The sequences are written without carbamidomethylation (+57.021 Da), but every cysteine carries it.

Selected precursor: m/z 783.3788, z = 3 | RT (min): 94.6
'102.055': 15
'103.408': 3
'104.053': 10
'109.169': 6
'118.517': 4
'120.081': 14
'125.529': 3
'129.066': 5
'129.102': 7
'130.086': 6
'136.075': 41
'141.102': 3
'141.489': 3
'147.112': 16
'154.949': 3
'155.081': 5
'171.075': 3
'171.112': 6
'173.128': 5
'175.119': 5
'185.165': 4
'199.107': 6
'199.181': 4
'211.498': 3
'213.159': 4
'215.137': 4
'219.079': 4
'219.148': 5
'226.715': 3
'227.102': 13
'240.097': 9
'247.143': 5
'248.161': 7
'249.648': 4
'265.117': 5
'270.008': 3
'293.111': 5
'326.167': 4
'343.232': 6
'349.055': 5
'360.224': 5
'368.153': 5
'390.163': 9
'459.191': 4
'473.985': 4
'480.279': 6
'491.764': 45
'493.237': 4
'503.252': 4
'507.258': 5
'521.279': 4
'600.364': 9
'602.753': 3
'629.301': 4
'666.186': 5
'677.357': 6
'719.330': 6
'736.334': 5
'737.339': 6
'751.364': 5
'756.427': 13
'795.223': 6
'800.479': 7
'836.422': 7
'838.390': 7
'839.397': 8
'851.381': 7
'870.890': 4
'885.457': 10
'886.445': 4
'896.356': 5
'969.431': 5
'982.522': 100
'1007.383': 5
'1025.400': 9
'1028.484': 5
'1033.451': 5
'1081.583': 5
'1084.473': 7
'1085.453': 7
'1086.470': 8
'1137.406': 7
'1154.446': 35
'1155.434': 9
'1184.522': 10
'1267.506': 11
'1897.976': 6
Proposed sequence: VFIM(ox)DNCEELVPEYLSFVK (99%)
PTMs: oxidation on M4
Calculated mass: 2347.1116 Da
Intensity explained: 59%
Cleavages seen: 13 of 18
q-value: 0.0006
Stretches of unproven order: V1-F2, D5-N6, Y14-L15, S16-V18
Marked peaks: y1 147.112 | y4 480.279 | y6 756.427 | y7 885.457 | y8 982.522 | y8²⁺ 491.764 | y9 1081.583 | b2 247.143 | b3 360.224 | b4 507.258 | b6 736.334 | b7 896.356 | b8 1025.400 | b9 1154.446 | y1-H2O 129.102 | y1-NH3 130.086 | b8-H2O 1007.383 | b9-NH3 1137.406 | a2 219.148 | LV-CO internal 185.165 | PE-CO internal 199.107 | LV internal 213.159 | PE internal 227.102 | EY-CO internal 265.117 | EY internal 293.111 | VPE internal 326.167 | PEY internal 390.163 | PEYL internal 503.252 | Imm-E 102.055 | Imm-M 104.053 | Imm-F 120.081 | Imm-Y 136.075

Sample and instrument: The sample originates from Marchantia polymorpha. Sample details: run type: fraction series; material: thallus with rhizoids; pooled conditions: Tak-1, Tak-2, Mpfer-1, Mpmri-1; extract: strong cation exchange fractionation; fraction: SCX fraction 5. The digest was prepared with trypsin. Fragmentation by HCD; spectra measured on Q Exactive Plus.